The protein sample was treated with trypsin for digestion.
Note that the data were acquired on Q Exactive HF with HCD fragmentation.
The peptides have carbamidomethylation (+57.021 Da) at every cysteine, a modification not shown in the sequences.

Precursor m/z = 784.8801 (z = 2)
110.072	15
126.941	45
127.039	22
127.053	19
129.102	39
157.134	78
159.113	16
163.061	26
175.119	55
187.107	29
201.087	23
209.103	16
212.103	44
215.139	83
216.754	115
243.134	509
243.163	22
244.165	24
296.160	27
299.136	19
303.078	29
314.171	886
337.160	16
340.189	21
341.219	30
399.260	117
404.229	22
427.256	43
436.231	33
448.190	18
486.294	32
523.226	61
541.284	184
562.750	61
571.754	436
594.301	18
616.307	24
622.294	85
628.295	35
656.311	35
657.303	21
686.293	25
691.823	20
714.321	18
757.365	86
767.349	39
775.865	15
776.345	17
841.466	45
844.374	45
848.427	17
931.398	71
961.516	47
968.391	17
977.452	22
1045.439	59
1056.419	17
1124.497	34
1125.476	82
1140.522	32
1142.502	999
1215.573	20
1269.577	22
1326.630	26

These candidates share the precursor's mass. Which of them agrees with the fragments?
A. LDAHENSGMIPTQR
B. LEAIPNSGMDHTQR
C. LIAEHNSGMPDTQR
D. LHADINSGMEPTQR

B = LEAIPNSGMDHTQR.

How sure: 99%
Matched peaks:
1142.502 y10
314.171 b3
243.134 b2
571.754 y10 2+
541.284 y4
399.260 a4
215.139 a2
1125.476 y10-NH3
931.398 y8
562.750 y10-H2O 2+
523.226 y9 2+
1045.439 y9
175.119 y1
844.374 y7
212.103 internal-PN
427.256 b4
628.295 y11 2+
656.311 y5
1124.497 y10-H2O
296.160 b3-H2O
1326.630 y12
201.087 internal-EA
404.229 y3
299.136 internal-PNS
110.072 immonium H